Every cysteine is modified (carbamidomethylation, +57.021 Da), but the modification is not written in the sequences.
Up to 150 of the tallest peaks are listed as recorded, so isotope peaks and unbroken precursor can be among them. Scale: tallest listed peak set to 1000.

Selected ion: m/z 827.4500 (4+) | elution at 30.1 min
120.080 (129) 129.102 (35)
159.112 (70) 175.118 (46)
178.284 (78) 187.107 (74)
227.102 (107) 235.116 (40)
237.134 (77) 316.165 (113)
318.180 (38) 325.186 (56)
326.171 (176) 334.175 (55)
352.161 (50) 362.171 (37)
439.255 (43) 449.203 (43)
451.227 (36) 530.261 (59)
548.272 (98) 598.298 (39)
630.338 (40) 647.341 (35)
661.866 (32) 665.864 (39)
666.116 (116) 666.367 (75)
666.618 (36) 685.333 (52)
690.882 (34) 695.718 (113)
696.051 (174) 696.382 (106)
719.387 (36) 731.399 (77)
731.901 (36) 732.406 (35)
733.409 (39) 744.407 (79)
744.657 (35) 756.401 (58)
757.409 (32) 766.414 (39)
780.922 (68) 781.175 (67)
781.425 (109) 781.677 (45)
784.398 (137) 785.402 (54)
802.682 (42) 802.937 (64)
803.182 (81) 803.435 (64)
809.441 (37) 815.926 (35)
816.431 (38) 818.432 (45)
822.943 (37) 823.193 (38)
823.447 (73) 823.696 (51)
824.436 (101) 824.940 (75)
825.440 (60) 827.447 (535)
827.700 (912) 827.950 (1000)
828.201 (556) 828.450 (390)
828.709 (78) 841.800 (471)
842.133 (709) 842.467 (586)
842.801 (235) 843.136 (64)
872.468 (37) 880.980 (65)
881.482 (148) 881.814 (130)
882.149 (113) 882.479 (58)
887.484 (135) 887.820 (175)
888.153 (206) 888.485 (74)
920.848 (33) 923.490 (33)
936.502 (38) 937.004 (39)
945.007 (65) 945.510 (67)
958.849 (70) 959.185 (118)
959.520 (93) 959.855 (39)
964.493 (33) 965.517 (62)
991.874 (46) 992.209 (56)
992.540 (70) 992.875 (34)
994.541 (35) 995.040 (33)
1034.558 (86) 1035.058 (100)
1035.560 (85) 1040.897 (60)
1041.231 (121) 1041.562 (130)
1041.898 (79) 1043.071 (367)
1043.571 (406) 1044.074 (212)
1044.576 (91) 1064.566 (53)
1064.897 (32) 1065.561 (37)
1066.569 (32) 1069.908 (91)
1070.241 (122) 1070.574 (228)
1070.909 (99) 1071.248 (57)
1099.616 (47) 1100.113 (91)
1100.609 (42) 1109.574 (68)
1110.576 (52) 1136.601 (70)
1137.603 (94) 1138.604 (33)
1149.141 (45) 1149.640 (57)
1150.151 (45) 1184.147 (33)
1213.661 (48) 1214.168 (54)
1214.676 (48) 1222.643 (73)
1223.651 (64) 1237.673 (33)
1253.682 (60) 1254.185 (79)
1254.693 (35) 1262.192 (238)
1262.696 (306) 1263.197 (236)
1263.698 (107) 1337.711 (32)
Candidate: VSFVDVHPEVIPVQLWGLVGQRREEYVR - 0.99
PTMs: none
Molecular formula: C152H236N42O41
Monoisotopic mass: 3305.7673 Da
Explained intensity: 85%
Cleavages seen: 17 of 27
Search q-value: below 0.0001
Protein: Tudor domain-containing protein 6 (Tdrd6, P61407)
Protein positions: 18-45
Observed mass: 3305.771 Da
Order not fixed by the main ion series: G17-V27
Peak labels: 827.950 p++++ iso2, 827.700 p++++ iso1, 842.133 y21+++ iso1, 842.467 y21+++ iso2, 828.201 p++++ iso3, 827.447 p++++, 841.800 y21+++, 1043.571 y17++ iso1, 1043.071 y17++, 1262.696 y21++ iso1, 1262.192 y21++, 1263.197 y21++ iso2, 842.801 y21+++ iso3, 1070.574 y27+++ iso2, 1044.074 y17++ iso2, 888.153 y22+++ iso2, 326.171 int(PEV), 887.820 y22+++ iso1, 696.051 y17+++ iso1, 784.398 b7+, 887.484 y22+++, 1041.562 y26+++ iso2, 120.080 Imm-F, 1070.241 y27+++ iso1, 1041.231 y26+++ iso1, 959.185 y24+++ iso1, 695.718 y17+++, 316.165 b3-H2O+, 781.425 y26++++ iso2, 1263.698 y21++ iso3, 227.102 int(PE), 696.382 y17+++ iso2, 824.436 y13++, 1035.058 y17-NH3++ iso1, 1070.909 y27+++ iso3, 548.272 b5+, 959.520 y24+++ iso2, 1100.113 y18++ iso1, 1069.908 y27+++, 1044.576 y17++ iso3, 1034.558 y17-NH3++, 1035.560 y17-NH3++ iso2, 803.182 y27++++ iso2, 1254.185 y21-NH3++ iso1, 1041.898 y26+++ iso3, 237.134 int(VH), 731.399 y12++, 824.940 y13++ iso1, 888.485 y22+++ iso3, 187.107 b2+, 1222.643 b11+, 823.447 p-NH3++++ iso1, 159.112 a2+, 958.849 y24+++, 992.540 y25+++ iso2, 780.922 y26++++, 1109.574 b10+, 781.175 y26++++ iso1, 945.510 y15++ iso1, 880.980 y14++, 945.007 y15++, 803.435 y27++++ iso3, 1223.651 b11+ iso1, 802.937 y27++++ iso1, 825.440 y13++ iso2, 1040.897 y26+++, 1253.682 y21-NH3++, 530.261 b5-H2O+, 756.401 a7+, 1149.640 y19++ iso1, 325.186 int(PVQ), 992.209 y25+++ iso1, 334.175 b3+, 1214.168 y20++ iso1, 785.402 b7+ iso1, 1110.576 b10+ iso1, 823.696 p-NH3++++ iso2, 352.161 int(DVH), 1214.676 y20++ iso2, 1213.661 y20++, 1099.616 y18++, 175.118 y1+, 991.874 y25+++, 1150.151 y19++ iso2, 1149.141 y19++, 781.677 y26++++ iso3, 439.255 int(PEVI), 449.203 int(SFVD), 802.682 y27++++, 1100.609 y18++ iso2, 630.338 y15+++, 235.116 int(HP), 937.004 y15-NH3++ iso1, 733.409 y18+++, 959.855 y24+++ iso3, 816.431 y13-NH3++ iso1, 936.502 y15-NH3++, 823.193 p-NH3++++, 362.171 int(FVD), 809.441 y20+++, 872.468 y14-NH3++, 822.943 p-H2O++++, 451.227 int(VDVH), 731.901 y12++ iso1, 815.926 y13-NH3++, 994.541 y16++, 1254.693 y21-NH3++ iso2, 647.341 b6+, 732.406 y12++ iso2, 992.875 y25+++ iso3, 923.490 b16++, 995.040 y16++ iso1, 757.409 a7+ iso1

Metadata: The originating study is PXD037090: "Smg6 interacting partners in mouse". The origin of the sample is Mus musculus. The sample: material: chromatoid body from testis; genotype: control (Smg6 floxed, Ngn3-Cre negative); extract: DDX4 immunoprecipitation (chromatoid body isolation). Digested with trypsin. The instrument was LTQ Orbitrap Elite, and the fragmentation method was HCD.